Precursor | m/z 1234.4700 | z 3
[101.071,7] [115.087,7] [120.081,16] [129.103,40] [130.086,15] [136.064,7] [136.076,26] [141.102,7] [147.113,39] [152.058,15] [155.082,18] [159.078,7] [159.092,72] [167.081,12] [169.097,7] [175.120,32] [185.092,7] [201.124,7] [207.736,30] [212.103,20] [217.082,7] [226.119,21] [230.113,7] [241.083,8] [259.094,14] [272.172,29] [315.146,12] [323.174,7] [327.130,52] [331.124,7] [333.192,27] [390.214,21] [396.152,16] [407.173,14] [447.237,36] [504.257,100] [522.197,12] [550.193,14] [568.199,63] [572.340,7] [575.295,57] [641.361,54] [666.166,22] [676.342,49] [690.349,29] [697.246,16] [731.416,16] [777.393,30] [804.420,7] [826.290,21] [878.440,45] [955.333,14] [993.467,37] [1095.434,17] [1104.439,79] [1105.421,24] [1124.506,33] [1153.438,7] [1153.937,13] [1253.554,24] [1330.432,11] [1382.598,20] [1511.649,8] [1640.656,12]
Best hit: YGWQDESENMGVPGGDS[Phospho]GDEEEEMDTTTAGGGWK, 95%
Modifications: phosphorylation on S17
Error: +3.1 ppm
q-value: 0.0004
From protein: G/U mismatch-specific DNA glycosylase (NCU02098, Q7SDB2)
Position in protein: 300-333
Taxon: Neurospora crassa
Measured neutral mass: 3700.388 Da
Stretches of unproven order: Y1-W3, Q4-V12, P13-D19
Interpreted peaks:
imm. Q 101.071
y1-H2O+ 129.103
y1-NH3+ 130.086
imm. Y 136.076
y1+ 147.113
int(PG) 155.082
imm. W 159.092
int(PGG) 212.103
int(ES) 217.082
int(TAG) 230.113
int(EE-H2O) 241.083
int(EE) 259.094
int(WQ) 315.146
int(PGGD) 327.130
int(SEN) 331.124
y2+ 333.192
y3+ 390.214
b3+ 407.173
y4+ 447.237
y5+ 504.257
y6+ 575.295
y7+ 676.342
y8+ 777.393
y9+ 878.440
y10+ 993.467
y22-H3PO4++ 1104.439
y11+ 1124.506
y22++ 1153.438
y22++ M+1 1153.937
y12+ 1253.554
y13+ 1382.598
y14+ 1511.649
y15+ 1640.656

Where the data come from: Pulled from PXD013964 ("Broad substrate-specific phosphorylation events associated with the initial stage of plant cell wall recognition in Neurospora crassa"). The sample under study is from Neurospora crassa. The digesting enzyme was trypsin. Run on Q Exactive.